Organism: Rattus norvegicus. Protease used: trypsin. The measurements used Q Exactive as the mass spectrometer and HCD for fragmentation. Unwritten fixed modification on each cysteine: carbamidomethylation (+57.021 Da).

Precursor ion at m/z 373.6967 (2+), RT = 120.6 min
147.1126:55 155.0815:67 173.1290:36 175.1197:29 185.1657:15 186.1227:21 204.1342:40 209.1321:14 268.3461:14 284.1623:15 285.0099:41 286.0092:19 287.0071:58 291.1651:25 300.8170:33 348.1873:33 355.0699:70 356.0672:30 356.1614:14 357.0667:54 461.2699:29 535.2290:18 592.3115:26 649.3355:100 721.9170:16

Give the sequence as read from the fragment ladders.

Precursor record: m/z 373.6967 | charge 2+ | neutral mass 745.379 Da.

y series, C-terminal residue first, counted from water plus a proton (19.018):
y1 147.1126: +128.0948 = K
y2 204.1342: +57.0216 = G
y3 291.1651: +87.0309 = S
y4 348.1873: +57.0222 = G
y5 461.2699: +113.0826 = L/I
y6 592.3115: +131.0416 = M
y7 649.3355: +57.0240 = G
Subtract the last y ion from the whole peptide (MH+): 97.05 = P

With a calculated mass of 745.379 Da, PGMLGSGK is the matched peptide. Telling L from I takes more than these masses.

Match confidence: 0.99
Marked peaks: y1 (147.1126), y2 (204.1342), y3 (291.1651), y4 (348.1873), y5 (461.2699), y6 (592.3115), y7 (649.3355), b2 (155.0815), y2-18 (186.1227)